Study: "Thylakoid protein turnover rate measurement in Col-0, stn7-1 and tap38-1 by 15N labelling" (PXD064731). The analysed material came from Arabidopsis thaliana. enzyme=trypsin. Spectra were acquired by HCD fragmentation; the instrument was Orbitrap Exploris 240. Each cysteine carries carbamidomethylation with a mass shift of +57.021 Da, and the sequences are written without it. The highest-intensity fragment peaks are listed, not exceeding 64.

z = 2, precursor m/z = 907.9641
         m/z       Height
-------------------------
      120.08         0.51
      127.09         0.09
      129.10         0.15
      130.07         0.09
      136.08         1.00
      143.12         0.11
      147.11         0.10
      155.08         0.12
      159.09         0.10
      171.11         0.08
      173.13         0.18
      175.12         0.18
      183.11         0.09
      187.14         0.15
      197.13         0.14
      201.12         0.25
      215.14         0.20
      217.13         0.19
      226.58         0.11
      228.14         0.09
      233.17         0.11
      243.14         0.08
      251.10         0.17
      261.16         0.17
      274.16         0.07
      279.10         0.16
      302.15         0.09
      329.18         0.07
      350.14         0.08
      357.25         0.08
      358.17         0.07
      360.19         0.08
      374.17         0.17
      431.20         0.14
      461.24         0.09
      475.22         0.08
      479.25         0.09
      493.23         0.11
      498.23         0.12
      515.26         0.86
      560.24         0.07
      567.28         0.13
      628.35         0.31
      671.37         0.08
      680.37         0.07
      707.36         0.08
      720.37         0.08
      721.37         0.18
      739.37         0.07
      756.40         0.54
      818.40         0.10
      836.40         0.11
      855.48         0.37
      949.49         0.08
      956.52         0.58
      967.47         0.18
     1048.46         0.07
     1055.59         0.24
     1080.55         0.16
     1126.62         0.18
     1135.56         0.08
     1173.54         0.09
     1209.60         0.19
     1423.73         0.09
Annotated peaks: 147.11 y1, 567.28 y5, 680.37 y6, 967.47 y9, 1080.55 y10, 1209.60 y11, 1423.73 y13, 279.10 b2, 493.23 b4, 1135.56 b10, 129.10 y1-H2O, 374.17 b3-H2O, 475.22 b4-H2O, 251.10 a2, 461.24 EAIF internal, 120.08 immonium F, 136.08 immonium Y
Matches: {"YDITLELSEAIFGSEK": "high"}
Mods: none
Error: +8.3 ppm
Cleavages seen: 9 of 15
Stretches of unproven order: Y1-D2, S8-A10, F12-E15